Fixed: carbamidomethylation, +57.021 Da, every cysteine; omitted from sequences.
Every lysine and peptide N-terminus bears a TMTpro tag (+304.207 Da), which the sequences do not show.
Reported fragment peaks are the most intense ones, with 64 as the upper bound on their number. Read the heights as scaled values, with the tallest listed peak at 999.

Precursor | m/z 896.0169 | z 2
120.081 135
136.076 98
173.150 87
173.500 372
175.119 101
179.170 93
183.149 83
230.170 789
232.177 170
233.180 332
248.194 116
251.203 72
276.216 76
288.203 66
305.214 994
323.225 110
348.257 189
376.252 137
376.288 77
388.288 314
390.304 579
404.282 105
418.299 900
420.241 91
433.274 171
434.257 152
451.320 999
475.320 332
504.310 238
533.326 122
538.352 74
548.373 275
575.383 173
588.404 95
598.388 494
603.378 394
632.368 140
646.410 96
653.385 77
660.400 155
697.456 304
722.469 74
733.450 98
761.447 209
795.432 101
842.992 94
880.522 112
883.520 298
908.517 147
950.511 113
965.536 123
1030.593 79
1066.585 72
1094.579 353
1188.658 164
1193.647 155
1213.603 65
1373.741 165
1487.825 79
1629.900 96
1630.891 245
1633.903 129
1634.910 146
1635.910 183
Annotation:
120.081	imm F
305.214	whole tag
390.304	a1
418.299	b1
451.320	y1
475.320	b2
575.383	a3
598.388	y2
603.378	b3
660.400	b4
697.456	y3
733.450	a5
761.447	b5
880.522	a6
883.520	y5
908.517	b6
965.536	b7
1030.593	y6
1066.585	a8
1094.579	b8
1188.658	y8
1193.647	b9
1373.741	y10
Leading candidate: IGQGTFGEVFK (secure, 99%)
Calculated monoisotopic mass: 1790.0224 Da
Matched intensity: 54%
Bond coverage: 10 of 10
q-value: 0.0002
Neutral mass: 1790.019 Da

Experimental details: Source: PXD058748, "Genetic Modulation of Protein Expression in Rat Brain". Biological source: Rattus norvegicus. Sample details: material: whole brain. The peptides result from digestion with trypsin. Instrument used: Orbitrap Fusion. Fragmentation used: HCD.